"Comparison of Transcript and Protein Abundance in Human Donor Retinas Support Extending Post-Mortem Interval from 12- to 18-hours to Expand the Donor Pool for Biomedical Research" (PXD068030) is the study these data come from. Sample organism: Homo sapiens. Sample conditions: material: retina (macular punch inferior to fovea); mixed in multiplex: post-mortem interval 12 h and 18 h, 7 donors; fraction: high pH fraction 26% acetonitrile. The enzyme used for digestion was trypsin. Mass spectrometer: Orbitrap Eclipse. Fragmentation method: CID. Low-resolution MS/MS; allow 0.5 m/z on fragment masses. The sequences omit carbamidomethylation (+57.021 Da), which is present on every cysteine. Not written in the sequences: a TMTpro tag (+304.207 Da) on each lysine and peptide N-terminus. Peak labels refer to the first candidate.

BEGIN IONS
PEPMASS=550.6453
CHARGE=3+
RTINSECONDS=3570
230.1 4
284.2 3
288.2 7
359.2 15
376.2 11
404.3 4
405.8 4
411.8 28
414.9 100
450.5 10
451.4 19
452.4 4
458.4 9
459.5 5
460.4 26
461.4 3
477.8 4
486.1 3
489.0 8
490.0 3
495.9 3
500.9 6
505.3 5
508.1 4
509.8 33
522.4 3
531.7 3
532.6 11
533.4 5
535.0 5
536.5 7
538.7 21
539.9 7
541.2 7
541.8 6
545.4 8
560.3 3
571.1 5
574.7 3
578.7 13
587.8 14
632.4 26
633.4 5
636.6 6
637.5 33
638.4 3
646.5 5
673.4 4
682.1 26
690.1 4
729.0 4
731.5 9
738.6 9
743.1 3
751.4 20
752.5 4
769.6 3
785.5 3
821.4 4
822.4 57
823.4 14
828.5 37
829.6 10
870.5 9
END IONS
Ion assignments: 288.2: y_2, 359.2: y_3, 458.4: y_4, 545.4: y_5, 632.4: y_6, 731.5: y_7, 828.5: y_8, 414.9: y_8 2+, 450.5: y_9 2+, 404.3: b_1, 505.3: b_2, 751.4: b_4, 822.4: b_5, 411.8: b_5 2+, 460.4: b_6 2+, 509.8: b_7 2+, 682.1: b_11 2+, 738.6: b_12 2+, 451.4: b_6-H2O 2+, 587.8: b_9-H2O 2+, 637.5: b_10-H2O 2+, 376.2: b_4 2+ or a_1, 633.4: y_6 M+1, 752.5: b_4 M+1, 823.4: b_5 M+1, 829.6: y_8 M+1
Top candidate: VTMDAPVSSVALR - confident, 99%
Modified residues: only the fixed ones | Calculated mass: 1648.9143 Da | Precursor mass error: -0.1 ppm | Source protein: Regucalcin (RGN, Q15493) | Position in protein: 52-64 | Taxon: Homo sapiens | Order not shown by the fragments: M3-D4